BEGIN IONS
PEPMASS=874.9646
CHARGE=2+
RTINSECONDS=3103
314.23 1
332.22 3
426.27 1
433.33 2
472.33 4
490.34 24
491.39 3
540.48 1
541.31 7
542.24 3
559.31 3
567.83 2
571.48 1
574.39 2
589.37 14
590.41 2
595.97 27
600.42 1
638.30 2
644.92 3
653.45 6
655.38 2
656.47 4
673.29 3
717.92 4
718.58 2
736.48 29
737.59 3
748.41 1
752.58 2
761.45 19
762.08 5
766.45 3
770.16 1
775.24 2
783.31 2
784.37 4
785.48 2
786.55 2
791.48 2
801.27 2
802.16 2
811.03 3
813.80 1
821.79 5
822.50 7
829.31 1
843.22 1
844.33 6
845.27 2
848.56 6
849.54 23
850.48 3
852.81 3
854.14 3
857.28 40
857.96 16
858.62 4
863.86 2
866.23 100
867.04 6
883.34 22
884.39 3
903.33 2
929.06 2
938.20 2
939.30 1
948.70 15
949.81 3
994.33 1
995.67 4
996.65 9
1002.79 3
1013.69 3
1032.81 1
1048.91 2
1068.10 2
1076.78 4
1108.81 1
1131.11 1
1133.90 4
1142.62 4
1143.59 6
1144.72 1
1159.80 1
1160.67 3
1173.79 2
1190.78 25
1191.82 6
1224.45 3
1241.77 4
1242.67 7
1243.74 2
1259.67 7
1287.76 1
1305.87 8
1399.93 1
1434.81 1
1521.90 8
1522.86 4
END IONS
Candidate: QVSEDGGQVLFVGTK[Carbamidomethyl]K, 70%
Peak identities:
332.22 → y2+
433.33 → y3+
472.33 → y4-H2O+
490.34 → y4+
491.39 → y4+ M+1
541.31 → b5-H2O+
559.31 → b5+
589.37 → y5+
590.41 → y5+ M+1
595.97 → y11++
653.45 → y12++
673.29 → b7+
717.92 → y13++
736.48 → y6+
737.59 → y6+ M+1
761.45 → y14++
784.37 → b8-NH3+
785.48 → b8-NH3+ M+1
801.27 → b8+
811.03 → y15++
849.54 → y7+
850.48 → y7+ M+1
866.23 → prec-H2O++
883.34 → b9-NH3+
884.39 → b9-NH3+ M+1
948.70 → y8+
949.81 → y8+ M+1
996.65 → b10-NH3+
1076.78 → y9+
1142.62 → b11-H2O+
1143.59 → b11-NH3+
1144.72 → b11-NH3+ M+1
1160.67 → b11+
1190.78 → y11+
1191.82 → y11+ M+1
1241.77 → b12-H2O+
1242.67 → b12-NH3+
1243.74 → b12-NH3+ M+1
1259.67 → b12+
1305.87 → y12+
1521.90 → y14+
1522.86 → y14+ M+1

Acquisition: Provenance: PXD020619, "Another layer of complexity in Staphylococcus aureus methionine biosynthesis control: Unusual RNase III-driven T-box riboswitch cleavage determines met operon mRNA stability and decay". The sample material stems from Staphylococcus aureus subsp. aureus str. Newman. The sample: strain: Newman; material: cells; medium: chemically defined medium without methionine; treatment: methionine addition after methionine deprivation; dose: 10 mM methionine; time: 240 min after methionine addition; method: Orbitrap Elite, label-free. Proteolytic enzyme: trypsin. Precursors were fragmented using CID. The fragment scans are low resolution (about ±0.5 m/z).